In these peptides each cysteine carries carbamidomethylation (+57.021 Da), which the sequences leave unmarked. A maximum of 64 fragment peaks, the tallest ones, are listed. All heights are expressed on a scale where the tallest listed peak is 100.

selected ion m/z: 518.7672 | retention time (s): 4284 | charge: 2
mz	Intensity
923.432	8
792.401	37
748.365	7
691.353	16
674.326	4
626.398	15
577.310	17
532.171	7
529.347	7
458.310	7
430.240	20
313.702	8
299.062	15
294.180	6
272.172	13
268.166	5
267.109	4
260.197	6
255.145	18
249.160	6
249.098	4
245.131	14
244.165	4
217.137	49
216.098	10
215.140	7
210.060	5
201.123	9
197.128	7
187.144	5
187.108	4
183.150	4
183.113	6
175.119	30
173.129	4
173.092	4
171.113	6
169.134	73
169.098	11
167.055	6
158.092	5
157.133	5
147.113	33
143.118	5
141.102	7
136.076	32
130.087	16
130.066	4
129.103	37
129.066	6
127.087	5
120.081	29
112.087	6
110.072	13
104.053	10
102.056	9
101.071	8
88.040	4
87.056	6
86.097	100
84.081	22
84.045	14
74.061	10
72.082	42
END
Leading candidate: LMTNFGTPR (very high, 99%)
PTMs: none
Molecular formula: C45H73N13O13S
Calculated mass: 1035.5172 Da
Precursor mass error: +2.6 ppm
Bonds covered: 6 of 8
From protein: Protein unc-87 (unc-87, P37806)
Taxon: Caenorhabditis elegans
Measured neutral mass: 1035.520 Da
Marked peaks: immonium T 74.061; immonium L/I 86.097; immonium N 87.056; immonium M 104.053; immonium R-NH3 112.087; immonium F 120.081; y1-NH3+ 158.092; y1+ 175.119; internal-TN 216.098; a2+ 217.137; b2+ 245.131; y2-NH3+ 255.145; y2+ 272.172; y4+ 430.240; y5+ 577.310; y6-NH3+ 674.326; y6+ 691.353; y7+ 792.401

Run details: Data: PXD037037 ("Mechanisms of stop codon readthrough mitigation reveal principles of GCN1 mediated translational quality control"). The study covers Caenorhabditis elegans and Homo sapiens. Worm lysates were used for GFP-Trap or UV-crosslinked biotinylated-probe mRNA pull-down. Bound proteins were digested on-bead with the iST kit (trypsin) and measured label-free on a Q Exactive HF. For digestion, trypsin was used. How were the spectra acquired? On Q Exactive HF, using HCD.